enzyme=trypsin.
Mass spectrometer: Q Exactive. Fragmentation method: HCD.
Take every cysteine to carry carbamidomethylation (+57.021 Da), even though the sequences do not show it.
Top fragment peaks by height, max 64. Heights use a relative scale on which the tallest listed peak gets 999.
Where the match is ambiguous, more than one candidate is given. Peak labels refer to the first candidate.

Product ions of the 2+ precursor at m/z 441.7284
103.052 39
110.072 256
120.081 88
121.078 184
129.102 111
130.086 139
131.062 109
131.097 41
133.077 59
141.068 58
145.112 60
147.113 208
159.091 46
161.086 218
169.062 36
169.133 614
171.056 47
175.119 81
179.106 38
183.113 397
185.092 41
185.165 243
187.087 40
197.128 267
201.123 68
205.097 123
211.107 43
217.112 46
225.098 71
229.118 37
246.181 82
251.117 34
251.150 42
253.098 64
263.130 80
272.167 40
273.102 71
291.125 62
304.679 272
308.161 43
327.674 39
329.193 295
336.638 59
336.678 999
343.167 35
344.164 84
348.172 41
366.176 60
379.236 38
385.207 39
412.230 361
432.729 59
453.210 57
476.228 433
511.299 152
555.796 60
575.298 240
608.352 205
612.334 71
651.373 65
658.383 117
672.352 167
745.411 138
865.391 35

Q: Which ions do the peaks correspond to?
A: 175.119 y(1) +R; 329.193 y(3) +GP; 476.228 y(4) +M(ox); 575.298 y(5) +V; 672.352 y(6) +P; 336.678 y(6)^2; 211.107 b(2) +(pyro)-QV; 308.161 b(3) +P; 412.230 y(4)-64; 511.299 y(5)-64; 608.352 y(6)-64; 304.679 y(6)-64^2; 183.113 a(2); 432.729 prec-18^2; 344.164 PVM(ox) internal

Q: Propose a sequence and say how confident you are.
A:
1) (pyro)-QVPVM(ox)GPR - very strong